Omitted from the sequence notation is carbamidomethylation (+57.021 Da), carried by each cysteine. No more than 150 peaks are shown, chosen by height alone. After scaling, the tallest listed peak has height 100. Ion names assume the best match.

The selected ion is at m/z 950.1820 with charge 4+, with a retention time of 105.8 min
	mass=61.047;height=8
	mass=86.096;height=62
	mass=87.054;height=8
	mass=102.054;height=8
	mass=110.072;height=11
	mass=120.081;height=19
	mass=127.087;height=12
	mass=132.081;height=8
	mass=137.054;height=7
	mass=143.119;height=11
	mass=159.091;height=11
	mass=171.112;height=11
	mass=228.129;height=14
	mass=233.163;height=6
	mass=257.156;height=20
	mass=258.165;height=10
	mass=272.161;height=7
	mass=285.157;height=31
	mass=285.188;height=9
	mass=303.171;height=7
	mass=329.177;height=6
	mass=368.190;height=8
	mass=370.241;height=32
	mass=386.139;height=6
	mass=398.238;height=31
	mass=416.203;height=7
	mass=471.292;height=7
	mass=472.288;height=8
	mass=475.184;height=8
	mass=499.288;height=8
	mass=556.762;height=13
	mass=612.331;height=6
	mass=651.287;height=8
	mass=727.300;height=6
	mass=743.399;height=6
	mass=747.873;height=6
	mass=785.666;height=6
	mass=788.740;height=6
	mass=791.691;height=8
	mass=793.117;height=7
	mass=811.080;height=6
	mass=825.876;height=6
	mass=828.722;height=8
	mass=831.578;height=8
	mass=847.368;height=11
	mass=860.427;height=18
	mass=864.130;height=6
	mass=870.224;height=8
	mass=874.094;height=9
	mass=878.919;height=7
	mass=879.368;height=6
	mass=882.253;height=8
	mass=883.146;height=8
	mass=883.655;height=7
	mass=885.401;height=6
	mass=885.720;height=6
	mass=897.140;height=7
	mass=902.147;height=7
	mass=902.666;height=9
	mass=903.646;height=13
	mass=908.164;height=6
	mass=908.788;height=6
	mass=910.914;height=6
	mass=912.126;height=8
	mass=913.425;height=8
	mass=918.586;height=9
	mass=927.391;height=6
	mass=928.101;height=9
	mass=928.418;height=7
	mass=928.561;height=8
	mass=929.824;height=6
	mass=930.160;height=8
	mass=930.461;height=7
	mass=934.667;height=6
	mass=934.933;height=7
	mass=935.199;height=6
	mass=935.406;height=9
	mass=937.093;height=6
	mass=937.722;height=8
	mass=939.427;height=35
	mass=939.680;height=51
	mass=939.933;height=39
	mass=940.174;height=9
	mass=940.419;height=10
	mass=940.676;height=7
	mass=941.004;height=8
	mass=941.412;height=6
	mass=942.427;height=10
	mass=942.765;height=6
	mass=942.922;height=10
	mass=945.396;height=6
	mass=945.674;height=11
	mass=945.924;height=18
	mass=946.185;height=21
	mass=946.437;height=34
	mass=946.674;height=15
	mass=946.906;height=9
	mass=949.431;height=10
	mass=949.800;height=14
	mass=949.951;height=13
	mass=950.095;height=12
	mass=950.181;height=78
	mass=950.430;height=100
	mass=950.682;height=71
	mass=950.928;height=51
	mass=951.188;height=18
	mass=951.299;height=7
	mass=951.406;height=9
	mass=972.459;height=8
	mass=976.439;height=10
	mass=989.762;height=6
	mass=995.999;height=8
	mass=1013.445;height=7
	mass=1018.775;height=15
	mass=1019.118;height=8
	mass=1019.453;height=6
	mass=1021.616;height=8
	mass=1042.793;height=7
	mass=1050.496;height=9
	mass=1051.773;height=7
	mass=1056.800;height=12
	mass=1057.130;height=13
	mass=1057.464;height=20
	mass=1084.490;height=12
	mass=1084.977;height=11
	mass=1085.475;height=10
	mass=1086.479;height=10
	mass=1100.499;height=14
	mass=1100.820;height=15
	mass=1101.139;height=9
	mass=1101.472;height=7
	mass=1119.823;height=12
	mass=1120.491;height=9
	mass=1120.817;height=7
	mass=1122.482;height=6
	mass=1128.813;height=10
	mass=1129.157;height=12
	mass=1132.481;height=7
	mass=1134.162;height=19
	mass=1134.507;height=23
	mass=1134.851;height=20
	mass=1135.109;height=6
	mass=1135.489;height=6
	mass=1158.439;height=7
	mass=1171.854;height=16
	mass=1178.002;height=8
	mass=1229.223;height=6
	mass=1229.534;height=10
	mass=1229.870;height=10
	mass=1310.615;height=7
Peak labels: 86.096 = L/I immonium, 87.054 = N immonium, 102.054 = E immonium, 110.072 = H immonium, 143.119 = a2, 159.091 = W immonium, 171.112 = b2, 272.161 = int. GLT, 285.157 = b4, 398.238 = b5, 471.292 = a6, 475.184 = int. MDDI, 499.288 = b6, 556.762 = y9²⁺, 651.287 = y17³⁺, 847.368 = y21³⁺, 860.427 = y7, 885.401 = y22³⁺, 942.427 = y23³⁺, 942.765 = y23³⁺ iso1, 945.674 = precursor-H2O⁴⁺, 945.924 = precursor-NH3⁴⁺, 950.181 = precursor⁴⁺, 950.430 = precursor⁴⁺ iso1, 950.682 = precursor⁴⁺ iso2, 950.928 = precursor⁴⁺ iso3, 976.439 = y17²⁺, 1056.800 = y26³⁺, 1057.130 = y26³⁺ iso1, 1057.464 = y26³⁺ iso2, 1084.490 = y19²⁺, 1100.499 = y27³⁺, 1134.162 = y28³⁺, 1171.854 = y29³⁺
Peptide: LGGGLTMDDIK[Carbamyl]NWWSEHDGSWTVGHDPESQLMR (prob. 25%); other (prob. 75%)
Precursor neutral mass: 3796.699 Da

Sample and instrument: This sample is of Haloferax mediterranei ATCC 33500 origin. Sample details: strain: R-4 (ATCC 33500); material: membrane fraction (detergent micelles); genotype: wild type; treatment: anaerobic with 50 mM nitrate (denitrifying); time: 6 days anaerobic incubation; medium: 20% salt water with 0.5% yeast extract; extract: Triton X-100 solubilised membrane proteins; method: reversed-phase peptide LC, positive ESI QTOF, Auto MS/MS. Cleaved with trypsin. The spectra were recorded with CID fragmentation.